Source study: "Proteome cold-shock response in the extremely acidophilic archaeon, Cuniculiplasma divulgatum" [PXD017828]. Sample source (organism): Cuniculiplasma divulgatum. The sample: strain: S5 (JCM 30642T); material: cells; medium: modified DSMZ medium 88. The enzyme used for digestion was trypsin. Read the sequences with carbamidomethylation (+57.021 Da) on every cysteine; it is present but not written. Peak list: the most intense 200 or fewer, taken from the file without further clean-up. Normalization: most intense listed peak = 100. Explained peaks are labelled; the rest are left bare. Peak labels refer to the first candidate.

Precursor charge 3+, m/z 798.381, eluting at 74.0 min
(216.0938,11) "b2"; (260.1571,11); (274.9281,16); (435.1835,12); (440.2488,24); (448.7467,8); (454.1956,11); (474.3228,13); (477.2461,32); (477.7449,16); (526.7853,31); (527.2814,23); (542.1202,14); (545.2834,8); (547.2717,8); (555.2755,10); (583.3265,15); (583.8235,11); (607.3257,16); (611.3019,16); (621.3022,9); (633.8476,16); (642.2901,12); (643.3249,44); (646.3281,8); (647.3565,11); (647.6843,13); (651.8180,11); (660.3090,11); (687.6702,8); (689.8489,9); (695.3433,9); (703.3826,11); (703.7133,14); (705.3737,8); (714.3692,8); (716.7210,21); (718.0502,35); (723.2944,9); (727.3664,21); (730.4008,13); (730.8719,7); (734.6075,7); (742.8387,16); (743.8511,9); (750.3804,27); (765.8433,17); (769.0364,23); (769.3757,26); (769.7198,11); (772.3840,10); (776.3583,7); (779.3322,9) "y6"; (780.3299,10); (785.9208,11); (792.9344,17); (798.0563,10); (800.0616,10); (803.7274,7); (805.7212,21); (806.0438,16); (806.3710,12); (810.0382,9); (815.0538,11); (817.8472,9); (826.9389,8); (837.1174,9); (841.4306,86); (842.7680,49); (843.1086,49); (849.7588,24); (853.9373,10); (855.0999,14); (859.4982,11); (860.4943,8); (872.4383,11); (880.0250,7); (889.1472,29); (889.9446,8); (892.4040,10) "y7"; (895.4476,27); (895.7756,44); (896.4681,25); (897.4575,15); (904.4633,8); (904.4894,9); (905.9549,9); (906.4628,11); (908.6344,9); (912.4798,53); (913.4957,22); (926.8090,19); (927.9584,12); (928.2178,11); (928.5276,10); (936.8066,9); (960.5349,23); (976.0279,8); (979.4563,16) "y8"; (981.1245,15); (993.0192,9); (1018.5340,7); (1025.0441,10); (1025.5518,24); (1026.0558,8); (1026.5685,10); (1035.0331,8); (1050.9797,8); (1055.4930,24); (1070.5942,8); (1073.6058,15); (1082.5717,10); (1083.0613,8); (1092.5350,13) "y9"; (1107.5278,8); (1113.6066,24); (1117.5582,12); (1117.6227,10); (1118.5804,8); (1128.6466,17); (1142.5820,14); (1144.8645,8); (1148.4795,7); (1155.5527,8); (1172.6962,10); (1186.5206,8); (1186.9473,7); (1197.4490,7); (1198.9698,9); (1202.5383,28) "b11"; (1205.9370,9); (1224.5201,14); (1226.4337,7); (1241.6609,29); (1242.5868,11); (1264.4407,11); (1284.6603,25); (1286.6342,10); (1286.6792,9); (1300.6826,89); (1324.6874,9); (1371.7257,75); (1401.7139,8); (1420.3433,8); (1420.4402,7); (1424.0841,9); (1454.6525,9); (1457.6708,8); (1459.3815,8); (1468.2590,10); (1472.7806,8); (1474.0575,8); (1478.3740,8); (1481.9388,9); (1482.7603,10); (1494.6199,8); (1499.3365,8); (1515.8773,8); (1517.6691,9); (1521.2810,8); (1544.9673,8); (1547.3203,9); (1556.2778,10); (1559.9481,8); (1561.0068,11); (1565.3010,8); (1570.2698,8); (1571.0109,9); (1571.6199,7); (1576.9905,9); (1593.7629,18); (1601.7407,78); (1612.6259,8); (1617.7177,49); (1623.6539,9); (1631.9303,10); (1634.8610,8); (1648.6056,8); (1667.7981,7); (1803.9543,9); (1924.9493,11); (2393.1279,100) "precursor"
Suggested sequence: SQVSPMELENSVLSIDQEMEK - good
Modifications: none
Molecular formula: C99H165N25O39S2
Monoisotopic mass: 2392.1138 Da
Explained intensity: 7%
Bonds covered: 6 of 20
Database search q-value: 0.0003
Observed mass: 2392.121 Da